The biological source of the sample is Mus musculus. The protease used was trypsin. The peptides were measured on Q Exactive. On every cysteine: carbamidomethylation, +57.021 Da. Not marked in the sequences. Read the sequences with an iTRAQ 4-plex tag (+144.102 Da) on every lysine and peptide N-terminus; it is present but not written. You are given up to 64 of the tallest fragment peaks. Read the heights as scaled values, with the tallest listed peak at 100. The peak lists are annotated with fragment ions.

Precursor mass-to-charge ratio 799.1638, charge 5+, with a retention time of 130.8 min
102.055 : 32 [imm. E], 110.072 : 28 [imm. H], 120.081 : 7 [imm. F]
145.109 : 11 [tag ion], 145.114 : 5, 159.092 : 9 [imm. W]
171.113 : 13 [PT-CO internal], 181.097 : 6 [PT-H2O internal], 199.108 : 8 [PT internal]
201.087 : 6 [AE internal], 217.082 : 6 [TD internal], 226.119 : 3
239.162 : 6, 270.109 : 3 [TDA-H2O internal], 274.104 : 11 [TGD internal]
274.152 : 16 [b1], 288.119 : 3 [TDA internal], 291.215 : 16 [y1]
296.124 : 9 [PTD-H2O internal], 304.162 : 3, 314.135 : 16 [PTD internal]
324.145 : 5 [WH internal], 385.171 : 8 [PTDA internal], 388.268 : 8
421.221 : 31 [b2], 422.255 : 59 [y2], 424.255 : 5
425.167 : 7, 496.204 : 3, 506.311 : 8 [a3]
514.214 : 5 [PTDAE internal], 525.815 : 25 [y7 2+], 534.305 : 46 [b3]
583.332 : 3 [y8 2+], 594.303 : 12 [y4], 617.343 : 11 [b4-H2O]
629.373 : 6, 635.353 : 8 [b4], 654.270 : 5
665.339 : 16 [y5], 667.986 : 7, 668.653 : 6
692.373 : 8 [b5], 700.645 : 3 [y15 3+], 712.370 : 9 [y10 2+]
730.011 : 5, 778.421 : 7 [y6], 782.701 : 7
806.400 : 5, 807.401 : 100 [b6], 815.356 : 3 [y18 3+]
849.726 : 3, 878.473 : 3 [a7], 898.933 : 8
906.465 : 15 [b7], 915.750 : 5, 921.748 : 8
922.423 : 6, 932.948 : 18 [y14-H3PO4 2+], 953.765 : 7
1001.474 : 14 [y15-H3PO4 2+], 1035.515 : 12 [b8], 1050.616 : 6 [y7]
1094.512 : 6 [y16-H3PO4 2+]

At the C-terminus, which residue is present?
Lysine, written K.

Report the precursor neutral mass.
3990.783 Da = 5 × (m/z − 1.00728).

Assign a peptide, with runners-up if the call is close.
EFITGDVEPTDAESAWHS[+79.9663]ENEEEDKLAGDMK [0.98]